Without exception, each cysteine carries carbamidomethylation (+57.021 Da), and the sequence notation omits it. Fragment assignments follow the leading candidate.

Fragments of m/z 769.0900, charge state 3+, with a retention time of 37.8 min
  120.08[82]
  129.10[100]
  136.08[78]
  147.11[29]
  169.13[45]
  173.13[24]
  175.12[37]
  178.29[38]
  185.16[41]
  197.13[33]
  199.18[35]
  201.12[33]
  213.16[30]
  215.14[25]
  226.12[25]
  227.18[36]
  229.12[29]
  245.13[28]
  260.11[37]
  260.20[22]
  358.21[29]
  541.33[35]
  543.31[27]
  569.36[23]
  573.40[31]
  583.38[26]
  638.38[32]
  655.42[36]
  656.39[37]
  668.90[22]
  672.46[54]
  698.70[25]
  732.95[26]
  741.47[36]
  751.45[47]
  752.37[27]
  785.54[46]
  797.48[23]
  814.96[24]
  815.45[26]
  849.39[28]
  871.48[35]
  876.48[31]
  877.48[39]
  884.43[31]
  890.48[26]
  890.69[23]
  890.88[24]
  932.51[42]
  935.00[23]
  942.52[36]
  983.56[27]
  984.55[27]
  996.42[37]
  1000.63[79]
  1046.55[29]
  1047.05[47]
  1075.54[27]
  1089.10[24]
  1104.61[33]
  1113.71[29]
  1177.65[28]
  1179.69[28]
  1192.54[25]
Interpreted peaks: {"129.10": "y1-H2O", "1000.63": "y9", "136.08": "imm(Y)", "672.46": "y6", "785.54": "y7", "996.42": "b9", "655.42": "y12++", "573.40": "y5", "147.11": "y1", "1113.71": "y10", "1192.54": "b11", "260.20": "y2"}
Candidate: YATDSETVEPVISQLVTVILK [0.90]
Formula: C104H173N23O35; Calculated monoisotopic mass: 2304.2464 Da; Error: +0.7 ppm; Matched intensity: 26%; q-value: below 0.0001; Source protein: Serine/threonine-protein kinase ATR (Atr, Q9JKK8); Protein positions: 1321-1341; Protein's organism: Mus musculus; Neutral mass: 2304.248 Da; Order not shown by the fragments: Y1-E9, P10-V11, S13-Q14, T17-I19

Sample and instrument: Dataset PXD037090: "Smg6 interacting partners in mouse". Species: Mus musculus. The sample: material: chromatoid body from testis; genotype: Smg6 germ-cell conditional knockout (Ngn3-Cre); extract: DDX4 immunoprecipitation (chromatoid body isolation). Proteins were proteolysed with trypsin. The peptide ions were fragmented by HCD; the mass spectrometer was LTQ Orbitrap Elite.